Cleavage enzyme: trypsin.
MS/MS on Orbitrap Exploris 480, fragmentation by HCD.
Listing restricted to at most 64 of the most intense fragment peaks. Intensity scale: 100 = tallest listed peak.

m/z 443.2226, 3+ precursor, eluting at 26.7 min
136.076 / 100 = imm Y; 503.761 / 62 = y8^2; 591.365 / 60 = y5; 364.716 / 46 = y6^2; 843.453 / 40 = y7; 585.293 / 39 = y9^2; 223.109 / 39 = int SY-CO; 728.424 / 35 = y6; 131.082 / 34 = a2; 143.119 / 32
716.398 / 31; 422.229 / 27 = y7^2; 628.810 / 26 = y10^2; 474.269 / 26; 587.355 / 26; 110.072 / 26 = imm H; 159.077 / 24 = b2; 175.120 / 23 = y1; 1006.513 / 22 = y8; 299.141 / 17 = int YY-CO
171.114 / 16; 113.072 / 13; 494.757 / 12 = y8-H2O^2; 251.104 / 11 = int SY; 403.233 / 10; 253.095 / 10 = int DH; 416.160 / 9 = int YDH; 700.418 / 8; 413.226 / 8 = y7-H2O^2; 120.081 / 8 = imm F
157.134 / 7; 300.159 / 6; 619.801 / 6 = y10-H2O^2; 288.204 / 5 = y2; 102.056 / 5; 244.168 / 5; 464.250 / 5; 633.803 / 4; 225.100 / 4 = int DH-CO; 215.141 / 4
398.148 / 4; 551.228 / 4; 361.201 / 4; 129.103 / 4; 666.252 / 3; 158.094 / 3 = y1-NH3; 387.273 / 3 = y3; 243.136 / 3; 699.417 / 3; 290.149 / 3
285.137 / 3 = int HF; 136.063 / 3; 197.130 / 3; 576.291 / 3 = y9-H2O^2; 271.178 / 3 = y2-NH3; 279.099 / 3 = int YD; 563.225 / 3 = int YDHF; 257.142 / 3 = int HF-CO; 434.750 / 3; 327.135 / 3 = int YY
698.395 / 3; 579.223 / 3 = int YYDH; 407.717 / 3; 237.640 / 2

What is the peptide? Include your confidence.
- ASYYDHFGVLR	very high, 99%

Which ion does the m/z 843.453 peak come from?
The signal at m/z 843.453 is annotated y7: the last 7 residues (DHFGVLR), charge 1+.

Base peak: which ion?
The signal at m/z 136.076 corresponds to imm Y, namely the immonium ion of tyrosine.

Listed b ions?
b2.